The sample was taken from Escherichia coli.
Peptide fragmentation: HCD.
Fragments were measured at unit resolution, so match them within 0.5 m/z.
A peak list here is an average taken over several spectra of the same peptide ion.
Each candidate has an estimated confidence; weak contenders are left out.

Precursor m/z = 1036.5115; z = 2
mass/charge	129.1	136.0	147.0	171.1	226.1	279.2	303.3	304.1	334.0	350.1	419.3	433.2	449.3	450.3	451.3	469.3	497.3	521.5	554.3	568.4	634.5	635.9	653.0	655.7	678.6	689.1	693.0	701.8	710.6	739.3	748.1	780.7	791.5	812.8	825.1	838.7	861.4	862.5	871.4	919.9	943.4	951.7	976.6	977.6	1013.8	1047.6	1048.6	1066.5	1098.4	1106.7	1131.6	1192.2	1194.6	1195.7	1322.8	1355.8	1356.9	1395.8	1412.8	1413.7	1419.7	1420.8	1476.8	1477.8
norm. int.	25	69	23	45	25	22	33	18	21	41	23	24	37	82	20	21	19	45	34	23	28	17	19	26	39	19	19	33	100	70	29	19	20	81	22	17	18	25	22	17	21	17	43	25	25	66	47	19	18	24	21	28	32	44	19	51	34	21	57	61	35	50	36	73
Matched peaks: {"y1": 147.0, "y3": 303.3, "y4": 450.3, "y5": 521.5, "y6": 634.5, "y9": 976.6, "y10": 1047.6, "y11": 1194.6, "y12": 1322.8, "y13": 1419.7, "y13(2+)": 710.6, "y14": 1476.8, "y14(2+)": 739.3, "y15(2+)": 812.8, "y17(2+)": 951.7, "b2": 171.1, "b4": 449.3, "y1-H2O": 129.1, "y12-H2O(2+)": 653.0, "b8-NH3": 861.4, "a5": 568.4, "immonium Y": 136.0, "y4+i": 451.3, "y9+i": 977.6, "y10+i": 1048.6}
Peptide: VAYDFGPQM[Oxidation]ADLNLAFGVK
ID confidence: secure, 99%
Other candidates: none found
Mods: oxidation on M9
Calculated monoisotopic mass: 2071.0085 Da
Matched intensity: 48%
Cleavages seen: 13 of 18
Stretches of unproven order: V1-A2, Y3-D4, D11-N13, G17-V18